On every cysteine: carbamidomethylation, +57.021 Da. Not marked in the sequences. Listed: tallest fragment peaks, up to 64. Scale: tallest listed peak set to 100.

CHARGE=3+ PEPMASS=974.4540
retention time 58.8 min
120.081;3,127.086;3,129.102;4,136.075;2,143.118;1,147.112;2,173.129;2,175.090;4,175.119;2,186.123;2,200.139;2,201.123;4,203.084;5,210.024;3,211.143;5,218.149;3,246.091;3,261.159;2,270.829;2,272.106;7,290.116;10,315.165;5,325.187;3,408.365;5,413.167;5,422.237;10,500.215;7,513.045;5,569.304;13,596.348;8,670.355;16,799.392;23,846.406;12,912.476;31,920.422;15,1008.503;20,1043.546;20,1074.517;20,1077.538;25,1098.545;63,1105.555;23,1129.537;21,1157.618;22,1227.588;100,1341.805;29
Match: AMSLNM[Oxidation]GMLASNEEAKEWIETFGFAK
How sure: fair
Next best: AMSLNMGM[Oxidation]LASNEEAKEWIETFGFAK (speculative)
Localization is not certain.
Source protein: Uncharacterized protein (PPAR00522_LOCUS8147, A0A6U0UXS4)
Neutral mass: 2920.340 Da
Ions assigned, taking the likeliest candidate:
147.112 y1
218.149 y2
422.237 y4
569.304 y5
670.355 y6
799.392 y7
912.476 y8
1098.545 y9
1227.588 y10
1129.537 y20++
203.084 b2
290.116 b3
129.102 y1-H2O
200.139 y2-H2O
201.123 y2-NH3
272.106 b3-H2O
500.215 b5-NH3
175.090 a2
315.165 int(SLN)
120.081 immonium F

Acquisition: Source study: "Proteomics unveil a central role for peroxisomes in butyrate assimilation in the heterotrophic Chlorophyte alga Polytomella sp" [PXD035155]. The sample analysed here came from Polytomella sp. SAG 198.80. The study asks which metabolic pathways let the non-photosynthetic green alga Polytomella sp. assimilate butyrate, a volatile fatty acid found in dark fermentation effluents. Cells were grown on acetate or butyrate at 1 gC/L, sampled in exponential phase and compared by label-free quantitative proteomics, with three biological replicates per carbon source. Recorded for this sample: strain: SAG 198.80; material: cells; medium: HBP medium with butyrate (1 gC/L); time: exponential growth phase. Digest: trypsin. Instrument = Q Exactive HF.